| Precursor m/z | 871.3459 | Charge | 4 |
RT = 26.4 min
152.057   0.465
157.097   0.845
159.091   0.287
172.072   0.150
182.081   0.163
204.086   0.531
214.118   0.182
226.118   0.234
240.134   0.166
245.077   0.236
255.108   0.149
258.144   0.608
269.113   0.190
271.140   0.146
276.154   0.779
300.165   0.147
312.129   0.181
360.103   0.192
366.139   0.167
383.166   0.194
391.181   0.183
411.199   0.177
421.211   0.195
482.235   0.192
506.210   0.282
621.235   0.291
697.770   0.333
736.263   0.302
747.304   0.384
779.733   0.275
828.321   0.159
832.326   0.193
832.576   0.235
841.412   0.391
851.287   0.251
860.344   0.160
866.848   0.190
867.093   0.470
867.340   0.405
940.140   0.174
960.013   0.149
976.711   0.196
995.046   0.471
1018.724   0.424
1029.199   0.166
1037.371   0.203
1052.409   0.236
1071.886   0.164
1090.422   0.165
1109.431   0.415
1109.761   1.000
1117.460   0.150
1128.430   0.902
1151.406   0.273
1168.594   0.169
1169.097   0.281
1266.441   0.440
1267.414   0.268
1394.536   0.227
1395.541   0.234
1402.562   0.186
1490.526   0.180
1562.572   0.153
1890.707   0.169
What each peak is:
y_2 +EK 276.154
y_3 +D 391.181
y_4 +D 506.210
y_5 +D 621.235
y_6 +D 736.263
y_7 +D 851.287
y_8 +W 1037.371
y_9 +N 1151.406
y_10 +D 1266.441
y_11 +K 1394.536
y_11++ 697.770
y_12++ +V 747.304
y_25+++ 995.046
y_26+++ +A 1018.724
y_27+++ +T 1052.409
y_29+++ +GG 1090.422
y_30+++ +G 1109.431
y_30++++ 832.326
y_31+++ +G 1128.430
b_2 +VG 157.097
b_3 +G 214.118
b_4 +G 271.140
y_2-H2O 258.144
b_6-H2O 411.199
b_7-H2O 482.235
prec-H2O++++ 866.848
prec-NH3++++ 867.093
internal GGG 172.072
internal ED 245.077
internal DED 360.103
imm(W) 159.091
y_30++++ 13C 832.576
prec-NH3++++ 13C 867.340
y_30+++ 13C 1109.761
y_11 13C 1395.541
Rank 1: VGGGGTAGGDRWEGEDEDEDVKDNWDDDDDEK
How sure: 99%
Theoretical neutral mass: 3481.3574 Da; Precursor error: -0.8 ppm; Matched intensity: 67%; Backbone bonds with an ion: 18 of 31; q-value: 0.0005; Neutral mass: 3481.354 Da; Order not fixed by the main ion series: G8-D20, E31-K32

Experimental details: Protease for the digest: trypsin. Method used for fragmentation: HCD.